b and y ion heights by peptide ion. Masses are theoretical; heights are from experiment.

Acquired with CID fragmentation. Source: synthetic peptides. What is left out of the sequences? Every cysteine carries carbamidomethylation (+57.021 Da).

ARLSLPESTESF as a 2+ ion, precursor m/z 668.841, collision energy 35
    (228.146 : 1) = b2
    (253.118 : 16) = y2
    (319.703 : 1) = b6²⁺
    (341.230 : 2) = b3
    (382.161 : 3) = y3
    (384.224 : 1) = b7²⁺
    (428.262 : 5) = b4
    (478.264 : 4) = b9²⁺
    (483.209 : 3) = y4
    (541.346 : 100) = b5
    (542.785 : 25) = b10²⁺
    (570.241 : 8) = y5
    (586.301 : 84) = b11²⁺
    (633.322 : 1) = y11²⁺
    (638.398 : 4) = b6
    (699.283 : 1) = y6
    (767.441 : 15) = b7
    (796.336 : 78) = y7
    (854.473 : 9) = b8
    (909.420 : 4) = y8
    (955.521 : 13) = b9
    (996.452 : 2) = y9
    (1084.563 : 36) = b10
    (1109.536 : 2) = y10
    (1171.595 : 4) = b11

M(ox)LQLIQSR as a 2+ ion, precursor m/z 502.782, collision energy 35
    (175.119 : 5) = y1
    (252.150 : 1) = y4²⁺
    (261.127 : 34) = b2
    (262.151 : 30) = y2
    (308.692 : 1) = y5²⁺
    (372.722 : 11) = y6²⁺
    (389.185 : 60) = b3
    (390.210 : 83) = y3
    (429.264 : 1) = y7²⁺
    (615.353 : 37) = b5
    (616.378 : 88) = y5
    (743.412 : 11) = b6
    (744.436 : 100) = y6
    (830.444 : 3) = b7
    (857.520 : 4) = y7

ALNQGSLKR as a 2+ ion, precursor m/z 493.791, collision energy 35
    (175.119 : 9) = y1
    (185.128 : 22) = b2
    (252.169 : 1) = y4²⁺
    (280.679 : 1) = y5²⁺
    (299.171 : 5) = b3
    (303.214 : 5) = y2
    (344.709 : 2) = y6²⁺
    (401.730 : 100) = y7²⁺
    (406.735 : 1) = b8²⁺
    (416.298 : 6) = y3
    (427.230 : 5) = b4
    (458.272 : 18) = y8²⁺
    (503.330 : 9) = y4
    (560.352 : 56) = y5
    (571.283 : 1) = b6
    (684.367 : 2) = b7
    (688.410 : 27) = y6
    (802.453 : 41) = y7
    (812.462 : 2) = b8
    (915.537 : 1) = y8

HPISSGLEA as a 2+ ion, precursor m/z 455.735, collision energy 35
    (218.121 : 1) = b4²⁺
    (219.098 : 6) = y2
    (235.119 : 1) = b2
    (261.637 : 1) = b5²⁺
    (290.148 : 1) = b6²⁺
    (332.182 : 2) = y3
    (346.690 : 15) = b7²⁺
    (348.203 : 3) = b3
    (389.203 : 2) = y4
    (411.211 : 100) = b8²⁺
    (435.235 : 2) = b4
    (476.235 : 1) = y5
    (522.267 : 1) = b5
    (563.267 : 1) = y6
    (579.289 : 5) = b6
    (676.351 : 1) = y7
    (692.373 : 19) = b7
    (773.404 : 1) = y8
    (821.415 : 12) = b8

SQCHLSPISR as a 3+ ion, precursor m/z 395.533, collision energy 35
    (175.119 : 1) = y1
    (188.121 : 1) = y3²⁺
    (216.098 : 15) = b2
    (236.648 : 38) = y4²⁺
    (257.097 : 1) = b4²⁺
    (262.151 : 7) = y2
    (280.164 : 4) = y5²⁺
    (313.639 : 5) = b5²⁺
    (336.706 : 2) = y6²⁺
    (357.155 : 43) = b6²⁺
    (375.235 : 8) = y3
    (376.129 : 2) = b3
    (405.235 : 4) = y7²⁺
    (462.224 : 2) = b8²⁺
    (472.288 : 51) = y4
    (485.250 : 100) = y8²⁺
    (505.740 : 1) = b9²⁺
    (513.187 : 7) = b4
    (549.280 : 2) = y9²⁺
    (559.320 : 8) = y5
    (626.271 : 3) = b5
    (672.404 : 2) = y6
    (713.304 : 10) = b6